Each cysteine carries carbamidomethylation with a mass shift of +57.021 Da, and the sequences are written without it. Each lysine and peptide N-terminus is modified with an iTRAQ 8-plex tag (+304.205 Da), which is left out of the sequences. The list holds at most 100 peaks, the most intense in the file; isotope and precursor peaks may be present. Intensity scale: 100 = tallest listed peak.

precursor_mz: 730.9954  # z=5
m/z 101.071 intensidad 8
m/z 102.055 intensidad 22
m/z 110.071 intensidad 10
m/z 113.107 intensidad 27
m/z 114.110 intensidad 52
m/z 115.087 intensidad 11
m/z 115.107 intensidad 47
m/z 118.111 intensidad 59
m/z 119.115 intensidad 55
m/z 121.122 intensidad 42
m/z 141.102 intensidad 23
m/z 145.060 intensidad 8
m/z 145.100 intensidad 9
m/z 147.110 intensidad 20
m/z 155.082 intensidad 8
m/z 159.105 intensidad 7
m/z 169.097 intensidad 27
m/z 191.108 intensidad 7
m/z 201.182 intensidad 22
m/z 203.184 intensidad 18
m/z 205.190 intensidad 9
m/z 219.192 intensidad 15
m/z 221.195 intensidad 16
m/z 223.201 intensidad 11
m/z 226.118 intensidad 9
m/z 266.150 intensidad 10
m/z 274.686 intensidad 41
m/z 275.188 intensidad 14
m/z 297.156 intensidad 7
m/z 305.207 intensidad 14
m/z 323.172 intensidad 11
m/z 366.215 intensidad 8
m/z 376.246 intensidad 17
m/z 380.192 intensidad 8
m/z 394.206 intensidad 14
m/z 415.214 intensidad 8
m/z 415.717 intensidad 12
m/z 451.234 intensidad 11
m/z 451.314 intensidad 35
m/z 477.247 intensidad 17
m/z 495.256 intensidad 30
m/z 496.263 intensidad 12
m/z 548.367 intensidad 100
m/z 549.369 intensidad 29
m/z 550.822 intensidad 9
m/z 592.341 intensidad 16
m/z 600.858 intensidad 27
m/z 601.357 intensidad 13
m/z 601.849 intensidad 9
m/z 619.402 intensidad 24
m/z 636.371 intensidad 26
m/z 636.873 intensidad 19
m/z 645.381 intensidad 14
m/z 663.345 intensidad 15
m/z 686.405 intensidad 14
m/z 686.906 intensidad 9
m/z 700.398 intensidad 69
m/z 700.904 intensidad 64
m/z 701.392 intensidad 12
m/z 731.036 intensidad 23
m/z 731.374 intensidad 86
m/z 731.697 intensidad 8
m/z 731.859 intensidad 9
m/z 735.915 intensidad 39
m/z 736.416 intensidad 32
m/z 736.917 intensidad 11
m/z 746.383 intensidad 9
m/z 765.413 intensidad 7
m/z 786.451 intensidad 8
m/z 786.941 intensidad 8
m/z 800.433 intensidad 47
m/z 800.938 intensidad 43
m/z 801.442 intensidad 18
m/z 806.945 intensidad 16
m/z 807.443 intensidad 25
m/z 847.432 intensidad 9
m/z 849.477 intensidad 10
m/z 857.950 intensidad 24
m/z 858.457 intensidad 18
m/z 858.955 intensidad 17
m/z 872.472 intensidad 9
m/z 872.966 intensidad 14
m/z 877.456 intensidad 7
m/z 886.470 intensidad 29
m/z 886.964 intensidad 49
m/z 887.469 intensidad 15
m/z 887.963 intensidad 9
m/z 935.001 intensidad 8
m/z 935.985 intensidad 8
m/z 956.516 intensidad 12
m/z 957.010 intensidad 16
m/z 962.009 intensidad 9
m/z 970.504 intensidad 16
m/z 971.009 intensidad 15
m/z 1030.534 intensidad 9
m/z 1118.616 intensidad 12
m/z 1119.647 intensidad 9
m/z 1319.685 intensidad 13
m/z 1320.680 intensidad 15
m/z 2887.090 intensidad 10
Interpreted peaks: 101.071 [imm Q]; 102.055 [imm E]; 113.107 [tag reporter]; 114.110 [tag reporter]; 115.107 [tag reporter]; 118.111 [tag reporter]; 119.115 [tag reporter]; 121.122 [tag reporter]; 141.102 [internal PA-CO]; 155.082 [internal GP]; 169.097 [internal PA]; 226.118 [internal GPA]; 266.150 [internal PPA]; 274.686 [y2++]; 275.188 [y2++ M+1]; 297.156 [internal PAGA]; 366.215 [y4-NH3++]; 376.246 [b1]; 394.206 [internal PPAGA]; 451.314 [y1]; 495.256 [internal PPAGAT]; 496.263 [internal PPAGAT M+1]; 548.367 [y2]; 549.369 [y2 M+1]; 550.822 [y8-H2O++]; 592.341 [b9-NH3++]; 600.858 [b9++]; 601.357 [b9++ M+1]; 619.402 [y3]; 636.371 [b10++]; 636.873 [b10++ M+1]; 700.398 [b11++]; 700.904 [b11++ M+1]; 701.392 [y12-NH3++]; 735.915 [b12++]; 736.416 [b12++ M+1]; 736.917 [b12++ M+2]; 800.433 [b13++]; 800.938 [b13++ M+1]; 801.442 [b13++ M+2]; 806.945 [y14++]; 807.443 [y14++ M+1]; 849.477 [y5]; 857.950 [b14++]; 858.457 [b14++ M+1]; 858.955 [b14++ M+2]; 877.456 [b15-H2O++]; 886.470 [b15++]; 886.964 [b15++ M+1]; 887.469 [b15++ M+2]; 935.001 [b16++]; 962.009 [b17-NH3++]; 970.504 [b17++]; 971.009 [b17++ M+1]; 1118.616 [y8]
Match: ALQRPSAATAQAEN[+0.9840]GPAVPPAGATPATTEAPK (very high, 99%)
Molecular formula: C144[13C]14H260N44[15N]2O52
Error: -3.3 ppm
Cleavages seen: 16 of 31
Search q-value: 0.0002
Protein match: Spliceosome associated factor 3, U4/U6 recycling protein (SART3, A0A452FI92)
Position in protein: 937-968
Species: Capra hircus
Neutral mass: 3649.941 Da

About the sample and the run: Taxonomy: Capra hircus. Conditions of this sample: strain: Anhui white goat; material: ovary; itraq mix: prepubertal and pubertal ovaries. The protein sample was treated with trypsin for digestion. MS used: Q Exactive HF.